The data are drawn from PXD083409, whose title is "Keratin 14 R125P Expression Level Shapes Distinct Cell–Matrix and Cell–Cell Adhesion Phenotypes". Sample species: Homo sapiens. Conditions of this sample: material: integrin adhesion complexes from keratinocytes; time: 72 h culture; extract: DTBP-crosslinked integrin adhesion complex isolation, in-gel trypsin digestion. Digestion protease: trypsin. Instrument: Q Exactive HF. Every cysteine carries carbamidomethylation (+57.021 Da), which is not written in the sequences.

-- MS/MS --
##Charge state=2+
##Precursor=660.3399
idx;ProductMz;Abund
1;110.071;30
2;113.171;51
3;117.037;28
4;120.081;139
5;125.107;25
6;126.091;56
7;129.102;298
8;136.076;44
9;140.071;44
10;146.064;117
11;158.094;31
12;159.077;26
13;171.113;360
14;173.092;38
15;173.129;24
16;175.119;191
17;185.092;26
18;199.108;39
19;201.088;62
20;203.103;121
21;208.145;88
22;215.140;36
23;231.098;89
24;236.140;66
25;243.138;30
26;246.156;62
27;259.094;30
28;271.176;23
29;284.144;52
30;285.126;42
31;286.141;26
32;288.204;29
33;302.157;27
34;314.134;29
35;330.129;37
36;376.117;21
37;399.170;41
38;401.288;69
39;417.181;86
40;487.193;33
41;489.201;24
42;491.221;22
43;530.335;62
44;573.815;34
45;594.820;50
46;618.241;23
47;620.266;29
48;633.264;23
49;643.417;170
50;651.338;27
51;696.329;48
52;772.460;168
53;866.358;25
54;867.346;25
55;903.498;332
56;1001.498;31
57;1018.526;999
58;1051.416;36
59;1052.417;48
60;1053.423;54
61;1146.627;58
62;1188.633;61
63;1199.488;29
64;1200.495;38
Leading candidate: (+26.02)-M(+15.99)KDMELELLR, strong
Calculated monoisotopic mass: 1318.6625 Da | Error: +2.1 ppm | Bond coverage: 9 of 9 | Neutral mass: 1318.665 Da
Peak identities: a1 at 146.064 | y1-NH3 at 158.094 | y1 at 175.119 | y2-NH3 at 271.176 | b2-H2O at 284.144 | b2-NH3 at 285.126 | y2 at 288.204 | b2 at 302.157 | b5-H2O++ at 330.129 | DME internal at 376.117 | b3-H2O at 399.170 | y3 at 401.288 | b3 at 417.181 | DMEL internal at 489.201 | y4 at 530.335 | y9++ at 573.815 | y5 at 643.417 | precursor-H2O++ at 651.338 | y6 at 772.460 | y7 at 903.498 | y8-NH3 at 1001.498 | y8 at 1018.526 | y9 at 1146.627